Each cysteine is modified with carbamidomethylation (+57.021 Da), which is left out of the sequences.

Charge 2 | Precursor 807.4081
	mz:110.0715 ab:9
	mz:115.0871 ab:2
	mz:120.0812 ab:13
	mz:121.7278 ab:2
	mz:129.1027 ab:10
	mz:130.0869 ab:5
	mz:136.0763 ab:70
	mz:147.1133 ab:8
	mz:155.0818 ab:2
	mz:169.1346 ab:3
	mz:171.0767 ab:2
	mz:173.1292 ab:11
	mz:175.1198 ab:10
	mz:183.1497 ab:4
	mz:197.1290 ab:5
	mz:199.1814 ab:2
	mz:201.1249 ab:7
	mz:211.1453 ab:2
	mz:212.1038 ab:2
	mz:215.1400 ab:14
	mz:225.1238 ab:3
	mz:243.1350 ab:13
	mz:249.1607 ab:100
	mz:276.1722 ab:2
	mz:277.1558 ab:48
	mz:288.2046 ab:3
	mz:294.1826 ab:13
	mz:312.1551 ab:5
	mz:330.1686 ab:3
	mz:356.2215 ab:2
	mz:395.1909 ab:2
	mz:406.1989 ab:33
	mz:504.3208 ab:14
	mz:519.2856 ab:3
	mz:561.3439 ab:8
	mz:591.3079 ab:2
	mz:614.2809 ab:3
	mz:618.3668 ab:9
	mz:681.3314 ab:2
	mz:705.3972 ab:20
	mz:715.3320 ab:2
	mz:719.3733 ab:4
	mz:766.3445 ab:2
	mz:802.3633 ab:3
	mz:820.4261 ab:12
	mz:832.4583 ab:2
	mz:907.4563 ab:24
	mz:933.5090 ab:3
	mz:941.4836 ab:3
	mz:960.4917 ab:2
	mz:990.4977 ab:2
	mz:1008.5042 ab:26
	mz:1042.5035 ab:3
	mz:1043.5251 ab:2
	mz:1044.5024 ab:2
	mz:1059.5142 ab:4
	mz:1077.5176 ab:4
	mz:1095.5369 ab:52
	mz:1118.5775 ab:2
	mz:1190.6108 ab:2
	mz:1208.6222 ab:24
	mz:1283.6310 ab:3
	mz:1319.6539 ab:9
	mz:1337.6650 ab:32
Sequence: YIELSTSDSGGPIFK
Probability correct: 99%
Precursor mass error: +2.0 ppm
Explained intensity: 88%
Cleavages seen: 12 of 14
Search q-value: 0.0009
Species: Homo sapiens
Order not fixed by the main ion series: Y1-I2, P12-I13
Marked peaks: immonium F 120.0812, y1-H2O 129.1027, y1-NH3 130.0869, immonium Y 136.0763, y1 147.1133, int(GP) 155.0818, int(LS-CO) 173.1292, int(PI-CO) 183.1497, int(LS) 201.1249, int(PI) 211.1453, int(GGP) 212.1038, int(IE-CO) 215.1400, int(IE-H2O) 225.1238, int(IE) 243.1350, a2 249.1607, y2-H2O 276.1722, b2 277.1558, y2 294.1826, int(ELS-H2O) 312.1551, int(ELS) 330.1686, int(IEL) 356.2215, b3 406.1989, y4 504.3208, b4 519.2856, y5 561.3439, y6 618.3668, y7 705.3972, y8 820.4261, y9 907.4563, y10-H2O 990.4977, y10 1008.5042, y11-H2O 1077.5176, y11 1095.5369, y12-H2O 1190.6108, y12 1208.6222, y13-H2O 1319.6539, y13 1337.6650

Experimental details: The sample derives from Homo sapiens. The study asks how the expression level of the dominant keratin 14 R125P mutation, which causes epidermolysis bullosa simplex, reshapes the adhesome and matrisome. Integrin adhesion complexes were isolated from isogenic human keratinocyte lines expressing defined ratios of wild-type and mutant K14 and quantified by label-free spectral-count proteomics. Sample details: material: integrin adhesion complexes from keratinocytes; time: 72 h culture; extract: DTBP-crosslinked integrin adhesion complex isolation, in-gel trypsin digestion. Proteolytic enzyme: trypsin. Spectra from Q Exactive HF.